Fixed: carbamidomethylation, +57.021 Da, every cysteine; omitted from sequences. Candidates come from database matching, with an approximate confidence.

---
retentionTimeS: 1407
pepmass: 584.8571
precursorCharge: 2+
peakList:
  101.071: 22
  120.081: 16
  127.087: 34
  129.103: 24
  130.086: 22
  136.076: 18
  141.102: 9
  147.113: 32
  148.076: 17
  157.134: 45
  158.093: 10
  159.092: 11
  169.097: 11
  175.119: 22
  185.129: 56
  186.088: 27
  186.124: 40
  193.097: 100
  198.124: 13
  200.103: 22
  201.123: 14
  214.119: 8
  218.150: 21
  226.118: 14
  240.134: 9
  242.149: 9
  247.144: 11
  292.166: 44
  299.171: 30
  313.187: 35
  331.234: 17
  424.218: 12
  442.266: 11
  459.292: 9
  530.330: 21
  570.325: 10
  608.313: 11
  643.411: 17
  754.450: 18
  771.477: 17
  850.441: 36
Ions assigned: b2+ at 185.129, a2+ at 157.134, internal QLA at 313.187, y1+ at 147.113, b3+ at 299.171, y1-H2O+ at 129.103, imm. Q at 101.071, y1-NH3+ at 130.086, y5+ at 530.330, y2+ at 218.150, y7-NH3+ at 754.450, y6+ at 643.411, y3+ at 331.234, y7+ at 771.477, y2-NH3+ at 201.123, y4-NH3+ at 442.266, y4+ at 459.292
Proposed peptide: LANVQLAQLAK
Certainty: secure
Monoisotopic mass: 1167.6976 Da | Precursor error: +1.8 ppm | Matched intensity: 44% | Observed mass: 1167.700 Da | Residues the ladder does not order: L1-A2

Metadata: For digestion, trypsin was used. The experiment used Q Exactive as its mass spectrometer.